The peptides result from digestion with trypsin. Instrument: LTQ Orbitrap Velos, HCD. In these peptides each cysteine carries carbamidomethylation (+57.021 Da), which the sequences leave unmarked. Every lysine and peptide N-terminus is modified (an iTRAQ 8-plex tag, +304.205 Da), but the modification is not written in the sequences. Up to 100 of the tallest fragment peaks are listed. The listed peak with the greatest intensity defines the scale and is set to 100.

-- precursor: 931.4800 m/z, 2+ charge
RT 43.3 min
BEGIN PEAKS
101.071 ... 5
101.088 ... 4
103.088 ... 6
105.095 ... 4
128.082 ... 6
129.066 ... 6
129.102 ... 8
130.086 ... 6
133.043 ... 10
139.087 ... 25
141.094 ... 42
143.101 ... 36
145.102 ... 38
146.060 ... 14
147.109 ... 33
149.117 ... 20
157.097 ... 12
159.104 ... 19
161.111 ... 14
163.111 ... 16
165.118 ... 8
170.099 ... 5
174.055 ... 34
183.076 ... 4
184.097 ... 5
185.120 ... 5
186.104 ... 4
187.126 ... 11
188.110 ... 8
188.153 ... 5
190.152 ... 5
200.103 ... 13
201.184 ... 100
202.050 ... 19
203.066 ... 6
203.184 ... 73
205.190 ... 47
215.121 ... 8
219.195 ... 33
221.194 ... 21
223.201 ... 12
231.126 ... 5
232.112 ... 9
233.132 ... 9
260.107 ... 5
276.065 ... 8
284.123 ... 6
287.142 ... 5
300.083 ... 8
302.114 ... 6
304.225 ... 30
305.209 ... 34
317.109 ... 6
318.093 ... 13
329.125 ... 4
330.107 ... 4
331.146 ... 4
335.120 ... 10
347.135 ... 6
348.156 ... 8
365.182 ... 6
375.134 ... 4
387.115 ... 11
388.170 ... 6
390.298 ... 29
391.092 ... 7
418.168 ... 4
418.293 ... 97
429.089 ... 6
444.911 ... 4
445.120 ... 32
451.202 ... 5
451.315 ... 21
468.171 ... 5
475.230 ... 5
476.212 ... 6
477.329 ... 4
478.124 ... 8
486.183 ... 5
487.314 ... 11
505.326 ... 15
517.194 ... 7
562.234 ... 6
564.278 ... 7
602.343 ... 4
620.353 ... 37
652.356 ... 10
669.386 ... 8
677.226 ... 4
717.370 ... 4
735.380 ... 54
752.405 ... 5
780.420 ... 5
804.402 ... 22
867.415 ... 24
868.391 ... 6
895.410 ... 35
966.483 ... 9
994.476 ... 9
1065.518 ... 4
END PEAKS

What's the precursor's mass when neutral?
The expression (m/z − 1.00728) × 2 evaluates to 1860.945 Da.

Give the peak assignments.
- y1, 451.315
- y2, 669.386
- b1, 418.293
- b2, 505.326
- b3, 620.353
- b4, 735.380
- b5, 895.410
- b6, 994.476
- b7, 1065.518
- y2-NH3, 652.356
- y3-NH3, 780.420
- b2-H2O, 487.314
- b3-H2O, 602.343
- b4-H2O, 717.370
- a1, 390.298
- a2, 477.329
- a5, 867.415
- a6, 966.483
- internal SDD-H2O, 300.083
- internal SDD, 318.093
- internal CVA, 331.146
- internal DCV, 375.134
- internal DDC, 391.092
- internal AQW[Dioxidation], 418.168
- internal SDDC, 478.124
- Q immonium, 101.071
- C(cam) immonium, 133.043
- cleaved tag, 305.209

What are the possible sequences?
ISDDCVAQW[Dioxidation]K
Confidence in the match: high

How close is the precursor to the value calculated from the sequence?
Referenced to the computed m/z of 931.4823, the error is -2.5 ppm.

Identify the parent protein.
Tyrosine--tRNA ligase, cytoplasmic (Yars1, Q4KM49, Rattus norvegicus), residues 497 to 506.

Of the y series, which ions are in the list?
y1 and y2.